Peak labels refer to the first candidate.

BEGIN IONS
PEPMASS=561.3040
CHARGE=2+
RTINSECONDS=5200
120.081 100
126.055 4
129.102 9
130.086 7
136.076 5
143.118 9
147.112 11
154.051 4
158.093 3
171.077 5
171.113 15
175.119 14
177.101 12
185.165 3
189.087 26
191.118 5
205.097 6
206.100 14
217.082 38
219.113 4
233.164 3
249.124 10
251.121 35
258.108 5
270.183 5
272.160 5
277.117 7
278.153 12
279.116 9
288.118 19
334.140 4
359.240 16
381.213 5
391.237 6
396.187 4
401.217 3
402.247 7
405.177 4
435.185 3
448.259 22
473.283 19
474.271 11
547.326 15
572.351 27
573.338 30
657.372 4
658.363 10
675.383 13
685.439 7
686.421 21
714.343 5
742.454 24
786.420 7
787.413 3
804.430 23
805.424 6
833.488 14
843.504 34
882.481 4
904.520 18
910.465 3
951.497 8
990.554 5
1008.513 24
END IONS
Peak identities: 120.081 is immonium F, 129.102 is y1-H2O, 130.086 is y1-NH3, 143.118 is a2, 147.112 is y1, 171.113 is b2, 270.183 is internal VGL, 278.153 is y2, 334.140 is internal GFE, 391.237 is y3, 405.177 is internal FEQ, 448.259 is y4, 547.326 is y5, 658.363 is y6-NH3, 675.383 is y6, 714.343 is b7-NH3, 786.420 is y7-H2O, 804.430 is y7, 951.497 is y8, 1008.513 is y9
Top candidate: LGFEQVGLMK
Confidence in the match: very strong, 99%
Formula: C51H84N12O14S | Theoretical neutral mass: 1120.5951 Da | Explained intensity: 38% | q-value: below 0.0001 | Protein's organism: Cupriavidus metallidurans | Order not fixed by the main ion series: none
Likely co-fragmented peptide: MFTGIVAAVGR [z=2] - 175.119 is y1, 279.116 is b2, 402.247 is y4, 473.283 is y5, 572.351 is y6, 685.439 is y7, 742.454 is y8, 843.504 is y9

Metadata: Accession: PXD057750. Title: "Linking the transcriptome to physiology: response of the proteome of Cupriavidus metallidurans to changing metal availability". In terms of species, the sample is from Cupriavidus metallidurans CH34. Ultrasonication, ultracentrifugation into soluble and membrane fractions, SP3 digestion with trypsin/Lys-C, C18 cleanup; 180 min nanoLC gradient, Orbitrap Exploris 480 with FAIMS, label-free. Sample details: medium: Tris-buffered mineral salt medium with sodium gluconate. Proteins were proteolysed with trypsin. The mass spectrometer used was Orbitrap Exploris 480, with HCD as the fragmentation method.